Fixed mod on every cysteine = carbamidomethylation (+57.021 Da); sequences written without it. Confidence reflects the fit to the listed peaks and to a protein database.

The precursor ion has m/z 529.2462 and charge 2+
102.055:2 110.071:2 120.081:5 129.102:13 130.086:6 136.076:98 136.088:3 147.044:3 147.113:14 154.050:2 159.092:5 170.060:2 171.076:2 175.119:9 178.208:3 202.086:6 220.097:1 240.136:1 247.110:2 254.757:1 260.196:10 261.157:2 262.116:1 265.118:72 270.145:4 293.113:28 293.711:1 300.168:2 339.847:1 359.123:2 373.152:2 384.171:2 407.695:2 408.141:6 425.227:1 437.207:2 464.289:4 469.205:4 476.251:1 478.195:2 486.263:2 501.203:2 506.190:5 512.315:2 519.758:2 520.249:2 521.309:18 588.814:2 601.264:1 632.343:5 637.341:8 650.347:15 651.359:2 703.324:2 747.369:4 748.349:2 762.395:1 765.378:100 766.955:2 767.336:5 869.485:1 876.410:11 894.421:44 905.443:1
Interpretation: YEDEGGFLK (high)
Molecular formula: C48H68N10O17; Monoisotopic mass: 1056.4764 Da; Precursor mass error: +1.4 ppm; Backbone bonds with an ion: 7 of 8; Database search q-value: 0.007; Measured neutral mass: 1056.478 Da; Peptide ends: one end was not made by the enzyme
Fragment assignments: 102.055 -> Imm-E, 120.081 -> Imm-F, 129.102 -> y1-H2O, 130.086 -> y1-NH3, 136.076 -> Imm-Y, 147.113 -> y1, 260.196 -> y2, 261.157 -> y5++, 262.116 -> int. GGF, 265.118 -> a2, 293.113 -> b2, 359.123 -> int. DEGG, 408.141 -> b3, 464.289 -> y4, 521.309 -> y5, 632.343 -> y6-H2O, 650.347 -> y6, 747.369 -> y7-H2O, 748.349 -> y7-NH3, 765.378 -> y7, 876.410 -> y8-H2O, 894.421 -> y8

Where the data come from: The sample: run type: standard; material: synthetic tryptic peptide pool. Instrument used: Orbitrap Fusion ETD. Fragmentation used: HCD. These are synthetic peptides, not a digest.